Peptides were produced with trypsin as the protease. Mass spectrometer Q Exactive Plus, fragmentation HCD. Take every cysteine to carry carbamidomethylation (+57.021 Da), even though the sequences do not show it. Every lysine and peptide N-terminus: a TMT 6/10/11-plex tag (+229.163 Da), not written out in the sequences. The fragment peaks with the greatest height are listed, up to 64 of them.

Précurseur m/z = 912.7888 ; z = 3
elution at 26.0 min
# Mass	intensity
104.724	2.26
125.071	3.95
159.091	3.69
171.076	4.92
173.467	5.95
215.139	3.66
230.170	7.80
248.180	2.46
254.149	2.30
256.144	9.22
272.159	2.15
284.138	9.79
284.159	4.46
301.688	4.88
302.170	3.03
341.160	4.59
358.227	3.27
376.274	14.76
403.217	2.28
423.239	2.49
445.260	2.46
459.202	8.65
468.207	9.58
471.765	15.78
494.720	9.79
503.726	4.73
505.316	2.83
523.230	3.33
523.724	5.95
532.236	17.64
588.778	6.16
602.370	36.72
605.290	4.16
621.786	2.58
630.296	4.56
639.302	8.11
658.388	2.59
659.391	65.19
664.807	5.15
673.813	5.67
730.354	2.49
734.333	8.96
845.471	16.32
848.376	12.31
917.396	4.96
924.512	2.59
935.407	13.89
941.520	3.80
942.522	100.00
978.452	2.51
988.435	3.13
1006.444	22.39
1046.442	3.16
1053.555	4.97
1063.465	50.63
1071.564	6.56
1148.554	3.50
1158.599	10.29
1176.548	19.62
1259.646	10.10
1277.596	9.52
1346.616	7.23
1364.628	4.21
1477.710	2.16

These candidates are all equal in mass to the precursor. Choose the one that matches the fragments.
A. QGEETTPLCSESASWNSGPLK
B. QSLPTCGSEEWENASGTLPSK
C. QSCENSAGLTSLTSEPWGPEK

Answer: C, QSCENSAGLTSLTSEPWGPEK.

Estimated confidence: 99%
Peak assignments: 376.27 = y(1); 505.32 = y(2); 602.37 = y(3); 301.69 = y(3)²⁺; 659.39 = y(4); 845.47 = y(5); 423.24 = y(5)²⁺; 942.52 = y(6); 471.77 = y(6)²⁺; 1071.56 = y(7); 1158.60 = y(8); 1259.65 = y(9); 358.23 = b(1); 445.26 = b(2); 605.29 = b(3); 734.33 = b(4); 848.38 = b(5); 935.41 = b(6); 1006.44 = b(7); 1063.47 = b(8); 1176.55 = b(9); 1277.60 = b(10); 1364.63 = b(11); 1477.71 = b(12); 924.51 = y(6)-H2O; 1053.56 = y(7)-H2O; 917.40 = b(6)-H2O; 988.44 = b(7)-H2O; 1046.44 = b(8)-NH3; 1346.62 = b(11)-H2O; 978.45 = a(7); 1148.55 = a(9); 215.14 = int. LT; 254.15 = int. GLT-H2O; 256.14 = int. PW-CO; 272.16 = int. GLT; 284.14 = int. PW; 284.16 = int. LTS-H2O; 302.17 = int. LTS; 341.16 = int. PWG; 403.22 = int. TSLT; 159.09 = Imm-W; 230.17 = intact tag